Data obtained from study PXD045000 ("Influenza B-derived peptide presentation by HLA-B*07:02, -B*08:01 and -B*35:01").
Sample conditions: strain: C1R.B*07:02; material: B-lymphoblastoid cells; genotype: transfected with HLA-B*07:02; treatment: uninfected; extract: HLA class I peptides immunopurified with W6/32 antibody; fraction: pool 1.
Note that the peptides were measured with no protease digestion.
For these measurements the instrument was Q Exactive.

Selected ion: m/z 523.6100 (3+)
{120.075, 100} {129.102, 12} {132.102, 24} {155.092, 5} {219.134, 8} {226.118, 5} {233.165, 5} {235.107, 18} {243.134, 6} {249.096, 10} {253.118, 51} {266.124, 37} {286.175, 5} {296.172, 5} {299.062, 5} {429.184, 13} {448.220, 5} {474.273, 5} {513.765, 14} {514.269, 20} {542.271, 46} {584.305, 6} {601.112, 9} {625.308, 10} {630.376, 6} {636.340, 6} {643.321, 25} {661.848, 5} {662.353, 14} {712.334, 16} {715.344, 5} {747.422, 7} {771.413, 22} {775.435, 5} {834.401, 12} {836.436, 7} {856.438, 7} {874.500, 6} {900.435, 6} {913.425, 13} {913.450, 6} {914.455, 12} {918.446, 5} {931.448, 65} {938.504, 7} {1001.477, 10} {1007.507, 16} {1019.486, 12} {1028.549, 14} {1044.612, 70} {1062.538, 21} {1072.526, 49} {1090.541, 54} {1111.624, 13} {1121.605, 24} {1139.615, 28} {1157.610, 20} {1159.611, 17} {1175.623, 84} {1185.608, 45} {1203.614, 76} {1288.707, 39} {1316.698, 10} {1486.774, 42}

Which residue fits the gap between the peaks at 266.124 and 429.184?
Difference 163.060, in line with tyrosine (Y) (residue mass 163.063).

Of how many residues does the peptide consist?
13 residues in total.

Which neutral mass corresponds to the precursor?
By the relation M = (m/z − 1.00728) × 3, M is 1567.808 Da.

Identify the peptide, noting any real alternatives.
HQYITKM(+15.99)TAIIFS
Confidence: secure

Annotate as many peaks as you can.
y2-H2O 235.107; b2-NH3 249.096; y2 253.118; b2 266.124; internal-TAI 286.175; b3 429.184; internal-KM(+15.99)TA 448.220; b4 542.271; b5-H2O 625.308; b5 643.321; b6 771.413; b7-H2O 900.435; b7 918.446; b8-H2O 1001.477; b8 1019.486; a9 1062.538; b9-H2O 1072.526; b9 1090.541; b10-CH4SO 1139.615; a10 1175.623; b10-H2O 1185.608; b10 1203.614; a11 1288.707; b11 1316.698

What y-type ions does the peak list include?
y2.